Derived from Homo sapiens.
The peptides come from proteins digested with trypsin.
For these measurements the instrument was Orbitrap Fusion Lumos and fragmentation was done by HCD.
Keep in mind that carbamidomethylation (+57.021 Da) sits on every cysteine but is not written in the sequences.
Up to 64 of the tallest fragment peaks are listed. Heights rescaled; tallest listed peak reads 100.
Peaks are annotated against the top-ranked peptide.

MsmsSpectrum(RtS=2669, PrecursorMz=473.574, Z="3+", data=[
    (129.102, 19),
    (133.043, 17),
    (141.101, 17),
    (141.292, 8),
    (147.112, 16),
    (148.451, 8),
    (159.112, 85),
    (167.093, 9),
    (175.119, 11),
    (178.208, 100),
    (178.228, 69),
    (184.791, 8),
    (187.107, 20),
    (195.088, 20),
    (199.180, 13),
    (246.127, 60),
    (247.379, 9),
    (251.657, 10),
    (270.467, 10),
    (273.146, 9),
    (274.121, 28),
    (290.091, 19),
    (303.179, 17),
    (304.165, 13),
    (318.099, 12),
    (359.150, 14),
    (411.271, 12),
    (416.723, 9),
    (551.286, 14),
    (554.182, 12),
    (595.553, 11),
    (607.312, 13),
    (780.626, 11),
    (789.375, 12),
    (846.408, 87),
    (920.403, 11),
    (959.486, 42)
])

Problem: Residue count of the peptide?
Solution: It has 11 residues.

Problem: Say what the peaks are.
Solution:
  175.119 y_1 +R
  303.179 y_2 +Q
  789.375 y_5 +DK(gg)E
  846.408 y_6 +G
  959.486 y_7 +I
  187.107 b_2 +SV
  159.112 a_2
  133.043 C(cam) immonium

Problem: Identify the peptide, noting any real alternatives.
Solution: SVCLIGDK(gg)EQR
Confidence in the match: 0.99

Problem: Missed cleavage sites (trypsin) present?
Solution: No, none.

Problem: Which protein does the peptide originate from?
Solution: SWI/SNF-related matrix-associated actin-dependent regulator of chromatin subfamily A member 5 (SMARCA5, O60264), residues 257 to 267.

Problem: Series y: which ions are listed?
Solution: y1, y2, y5, y6 and y7.

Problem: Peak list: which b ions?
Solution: b2.